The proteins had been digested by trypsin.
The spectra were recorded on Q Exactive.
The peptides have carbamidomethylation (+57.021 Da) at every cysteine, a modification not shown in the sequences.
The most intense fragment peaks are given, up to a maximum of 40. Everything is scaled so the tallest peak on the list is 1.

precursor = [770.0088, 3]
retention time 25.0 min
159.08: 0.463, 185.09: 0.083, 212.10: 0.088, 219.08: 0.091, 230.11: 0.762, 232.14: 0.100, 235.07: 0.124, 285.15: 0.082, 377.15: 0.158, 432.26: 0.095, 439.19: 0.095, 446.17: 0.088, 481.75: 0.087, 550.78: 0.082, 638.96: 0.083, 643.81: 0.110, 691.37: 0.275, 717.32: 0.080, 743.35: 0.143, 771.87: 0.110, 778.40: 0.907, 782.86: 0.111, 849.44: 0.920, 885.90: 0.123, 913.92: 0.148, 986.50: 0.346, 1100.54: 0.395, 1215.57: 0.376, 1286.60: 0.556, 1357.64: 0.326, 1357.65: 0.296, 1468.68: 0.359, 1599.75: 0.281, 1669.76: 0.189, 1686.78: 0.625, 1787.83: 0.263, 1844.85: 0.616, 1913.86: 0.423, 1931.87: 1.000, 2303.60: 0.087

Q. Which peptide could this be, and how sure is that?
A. TGAM[Oxidation]SGTSNQAADNHASSTATVRG
Chance of being right: 0.99
Competing matches: none

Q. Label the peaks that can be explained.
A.
* 232.14 = y2
* 432.26 = y4
* 691.37 = y7
* 778.40 = y8
* 849.44 = y9
* 986.50 = y10
* 1100.54 = y11
* 550.78 = y11 2+
* 1215.57 = y12
* 1286.60 = y13
* 643.81 = y13 2+
* 1357.64 = y14
* 1599.75 = y16
* 1686.78 = y17
* 1787.83 = y18
* 1844.85 = y19
* 1931.87 = y20
* 717.32 = y22 3+
* 159.08 = b2
* 230.11 = b3
* 377.15 = b4
* 1468.68 = y15-NH3
* 1669.76 = y17-NH3
* 885.90 = y18-NH3 2+
* 913.92 = y19-H2O 2+
* 1913.86 = y20-H2O
* 212.10 = b3-H2O
* 446.17 = b5-H2O
* 219.08 = AM[Oxidation] internal
* 235.07 = M[Oxidation]S internal